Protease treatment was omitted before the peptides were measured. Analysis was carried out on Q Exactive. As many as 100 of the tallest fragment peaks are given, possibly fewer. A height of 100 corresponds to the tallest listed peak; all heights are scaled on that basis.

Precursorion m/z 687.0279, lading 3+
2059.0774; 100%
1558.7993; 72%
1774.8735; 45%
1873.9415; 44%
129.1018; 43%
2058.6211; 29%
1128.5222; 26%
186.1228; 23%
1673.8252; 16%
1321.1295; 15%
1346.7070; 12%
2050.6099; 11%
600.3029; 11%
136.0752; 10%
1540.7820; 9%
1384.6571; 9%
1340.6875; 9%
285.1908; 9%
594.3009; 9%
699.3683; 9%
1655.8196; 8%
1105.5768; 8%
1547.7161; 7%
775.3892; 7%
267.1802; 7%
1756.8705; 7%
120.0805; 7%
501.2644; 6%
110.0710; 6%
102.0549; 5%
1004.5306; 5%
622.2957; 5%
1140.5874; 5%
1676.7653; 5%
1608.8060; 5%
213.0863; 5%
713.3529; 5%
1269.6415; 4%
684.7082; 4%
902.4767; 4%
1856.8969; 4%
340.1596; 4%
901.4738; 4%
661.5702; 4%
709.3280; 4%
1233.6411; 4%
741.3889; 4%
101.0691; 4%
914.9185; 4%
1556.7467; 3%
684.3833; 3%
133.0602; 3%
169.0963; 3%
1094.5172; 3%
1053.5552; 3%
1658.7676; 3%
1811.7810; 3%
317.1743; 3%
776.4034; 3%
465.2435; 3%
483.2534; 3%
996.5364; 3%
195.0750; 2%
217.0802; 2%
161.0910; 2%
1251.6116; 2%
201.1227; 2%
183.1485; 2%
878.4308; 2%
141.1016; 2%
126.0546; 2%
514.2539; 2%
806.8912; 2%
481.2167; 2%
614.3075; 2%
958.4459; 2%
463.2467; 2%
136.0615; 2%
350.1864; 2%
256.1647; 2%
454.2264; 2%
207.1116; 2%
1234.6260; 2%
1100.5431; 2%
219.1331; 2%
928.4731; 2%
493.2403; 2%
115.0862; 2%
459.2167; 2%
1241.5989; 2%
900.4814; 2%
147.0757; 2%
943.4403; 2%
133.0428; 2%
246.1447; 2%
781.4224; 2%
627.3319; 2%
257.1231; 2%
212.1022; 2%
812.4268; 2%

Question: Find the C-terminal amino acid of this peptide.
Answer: That is leucine or isoleucine (L/I).

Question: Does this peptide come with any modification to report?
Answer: No modification to report.

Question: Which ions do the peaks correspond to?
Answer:
y2: 219.1331
y7: 775.3892
y9: 1004.5306
y10: 1105.5768
y11: 1233.6411
y14: 1558.7993
y15: 1673.8252
y16: 1774.8735
y17: 1873.9415
b2: 186.1228
b3: 285.1908
b5: 501.2644
y2-H2O: 201.1227
y14-H2O: 1540.7820
y15-H2O: 1655.8196
y16-H2O: 1756.8705
y17-H2O++: 928.4731
b2-NH3: 169.0963
b3-H2O: 267.1802
b5-H2O: 483.2534
internal PDIQ: 454.2264
Q immonium: 101.0691

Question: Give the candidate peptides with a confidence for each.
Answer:
1. GKVTDPDIQTTKGRDLDSL (confidence 99%)